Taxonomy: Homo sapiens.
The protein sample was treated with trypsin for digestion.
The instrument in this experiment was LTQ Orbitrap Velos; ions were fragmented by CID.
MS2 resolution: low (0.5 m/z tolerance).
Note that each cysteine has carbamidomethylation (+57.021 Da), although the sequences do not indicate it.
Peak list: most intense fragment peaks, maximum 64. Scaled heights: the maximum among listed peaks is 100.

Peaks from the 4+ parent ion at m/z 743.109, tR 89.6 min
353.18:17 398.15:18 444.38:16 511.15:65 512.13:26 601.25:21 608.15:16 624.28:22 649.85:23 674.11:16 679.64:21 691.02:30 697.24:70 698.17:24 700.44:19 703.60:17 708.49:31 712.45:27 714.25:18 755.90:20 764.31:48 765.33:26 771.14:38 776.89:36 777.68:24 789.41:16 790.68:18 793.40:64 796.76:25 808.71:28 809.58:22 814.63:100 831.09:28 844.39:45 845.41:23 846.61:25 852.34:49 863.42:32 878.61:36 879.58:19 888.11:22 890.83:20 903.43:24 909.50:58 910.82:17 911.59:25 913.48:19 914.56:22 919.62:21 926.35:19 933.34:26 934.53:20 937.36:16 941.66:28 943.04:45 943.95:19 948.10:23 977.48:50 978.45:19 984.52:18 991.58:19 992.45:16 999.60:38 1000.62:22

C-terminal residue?
Lysine [K].

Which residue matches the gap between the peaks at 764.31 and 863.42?
Between the peaks lies a gap of 99.11, matching valine (V), for which the residue mass is 99.07.

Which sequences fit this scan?
EDGNILGHK[Label:13C(6)15N(2)]LEYNYNSHNVYIM[Oxidation]ADK[Label:13C(6)15N(2)] (prob. 0.99)

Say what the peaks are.
b4-H2O 398.15, b5-H2O 511.15, b5-H2O M+1 512.13, y5 601.25, b6-H2O 624.28, y6 764.31, y6 M+1 765.33, y19(3+) 776.89, y13(2+) 796.76, y20(3+) 814.63, y21(3+) 852.34, y7 863.42, y14(2+) 878.61, y23(3+) 909.50, y15(2+) 943.04, y8 977.48, y8 M+1 978.45, y16(2+) 999.60

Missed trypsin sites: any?
No missed sites.

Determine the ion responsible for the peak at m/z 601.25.
The peak at m/z 601.25 comes from y5, that is, the last 5 residues (IMADK), charge 1+.

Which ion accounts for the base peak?
Peak m/z 814.63 -> y20(3+): the last 20 residues (LGHKLEYNYNSHNVYIMADK), charge 3+.

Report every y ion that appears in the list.
y5, y6, y7, y8, y13, y14, y15, y16, y19, y20, y21 and y23.